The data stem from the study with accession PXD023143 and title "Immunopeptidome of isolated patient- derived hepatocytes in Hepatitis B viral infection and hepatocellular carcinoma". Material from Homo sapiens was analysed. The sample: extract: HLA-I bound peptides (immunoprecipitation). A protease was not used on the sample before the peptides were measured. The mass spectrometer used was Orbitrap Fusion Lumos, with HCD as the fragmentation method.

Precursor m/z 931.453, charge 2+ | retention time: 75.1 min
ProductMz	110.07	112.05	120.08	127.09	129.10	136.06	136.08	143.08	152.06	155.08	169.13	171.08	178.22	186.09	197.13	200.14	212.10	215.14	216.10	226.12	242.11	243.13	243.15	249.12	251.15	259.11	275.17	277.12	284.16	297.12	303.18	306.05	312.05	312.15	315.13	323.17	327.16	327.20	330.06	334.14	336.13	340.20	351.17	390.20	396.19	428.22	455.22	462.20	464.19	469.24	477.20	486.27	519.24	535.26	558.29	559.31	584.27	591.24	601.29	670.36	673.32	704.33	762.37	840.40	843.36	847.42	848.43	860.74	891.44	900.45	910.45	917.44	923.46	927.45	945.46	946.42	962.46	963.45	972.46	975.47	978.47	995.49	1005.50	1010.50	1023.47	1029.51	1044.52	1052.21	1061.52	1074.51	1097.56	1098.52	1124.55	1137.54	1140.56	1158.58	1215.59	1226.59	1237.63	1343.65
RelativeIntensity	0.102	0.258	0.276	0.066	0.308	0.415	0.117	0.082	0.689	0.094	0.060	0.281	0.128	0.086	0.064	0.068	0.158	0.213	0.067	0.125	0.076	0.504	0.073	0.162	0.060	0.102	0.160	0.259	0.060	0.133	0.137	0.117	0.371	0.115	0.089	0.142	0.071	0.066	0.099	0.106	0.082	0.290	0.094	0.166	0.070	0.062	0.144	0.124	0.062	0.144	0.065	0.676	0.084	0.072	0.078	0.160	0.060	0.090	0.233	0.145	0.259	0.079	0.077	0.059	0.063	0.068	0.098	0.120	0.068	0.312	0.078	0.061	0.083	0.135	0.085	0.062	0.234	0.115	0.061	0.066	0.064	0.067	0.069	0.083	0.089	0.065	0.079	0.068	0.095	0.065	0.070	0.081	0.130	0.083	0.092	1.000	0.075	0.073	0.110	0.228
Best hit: IEFEGQPVDFVDPNKQ, very high
Theoretical neutral mass: 1860.8894 Da
Bonds covered: 10 of 15
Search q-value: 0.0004
From protein: Carbamoyl-phosphate synthase [ammonia], mitochondrial (CPS1, P31327)
Species: Homo sapiens
Observed mass: 1860.891 Da
Assignments:
ion	m/z
immonium F	120.08
a2	215.14
b2	243.13
y2	275.17
EGQ-18 internal	297.12
PVD internal	312.15
EGQ internal	315.13
FEG internal	334.14
PNK internal	340.20
b3	390.20
DPNK internal	455.22
FEGQ internal	462.20
y4-17	469.24
DFVD internal	477.20
y4	486.27
b4	519.24
PVDFV internal	558.29
y5-17	584.27
y5	601.29
PVDFVD internal	673.32
b6	704.33
y7	847.42
b8	900.45
y8	962.46
y9	1061.52
y10	1158.58
y12	1343.65